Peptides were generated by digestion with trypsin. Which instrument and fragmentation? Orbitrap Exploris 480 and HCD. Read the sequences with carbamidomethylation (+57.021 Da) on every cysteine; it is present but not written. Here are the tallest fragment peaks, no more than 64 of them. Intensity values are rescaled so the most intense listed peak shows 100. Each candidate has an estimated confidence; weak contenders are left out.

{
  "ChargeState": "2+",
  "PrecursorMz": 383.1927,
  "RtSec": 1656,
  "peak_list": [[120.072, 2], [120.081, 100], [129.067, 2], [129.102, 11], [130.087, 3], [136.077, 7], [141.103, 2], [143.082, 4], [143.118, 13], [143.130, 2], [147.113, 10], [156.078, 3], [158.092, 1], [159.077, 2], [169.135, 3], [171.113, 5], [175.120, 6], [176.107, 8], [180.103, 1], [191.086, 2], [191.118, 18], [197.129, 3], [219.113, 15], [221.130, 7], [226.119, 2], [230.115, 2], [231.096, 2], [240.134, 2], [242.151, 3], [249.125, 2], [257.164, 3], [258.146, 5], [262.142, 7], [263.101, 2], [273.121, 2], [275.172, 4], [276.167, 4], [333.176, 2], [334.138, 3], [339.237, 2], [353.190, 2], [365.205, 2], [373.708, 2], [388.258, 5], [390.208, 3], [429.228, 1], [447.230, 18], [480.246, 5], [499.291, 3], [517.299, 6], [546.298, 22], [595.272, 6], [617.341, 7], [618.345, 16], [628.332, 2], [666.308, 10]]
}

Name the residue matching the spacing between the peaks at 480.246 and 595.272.
They sit 115.026 apart, and that matches aspartate (D) (residue mass 115.027).

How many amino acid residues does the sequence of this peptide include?
The peptide is 7 residues long.

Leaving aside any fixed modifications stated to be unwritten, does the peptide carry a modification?
Modifications to report: none.

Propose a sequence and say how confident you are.
VADFADK 0.99

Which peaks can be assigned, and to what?
147.11 → y1
262.14 → y2
333.18 → y3
480.25 → y4
595.27 → y5
666.31 → y6
171.11 → b2
129.10 → y1-H2O
130.09 → y1-NH3
143.12 → a2
258.15 → a3
191.12 → int FA-CO
219.11 → int FA
263.10 → int DF
334.14 → int ADF
120.08 → imm. F

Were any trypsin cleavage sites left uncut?
No, none.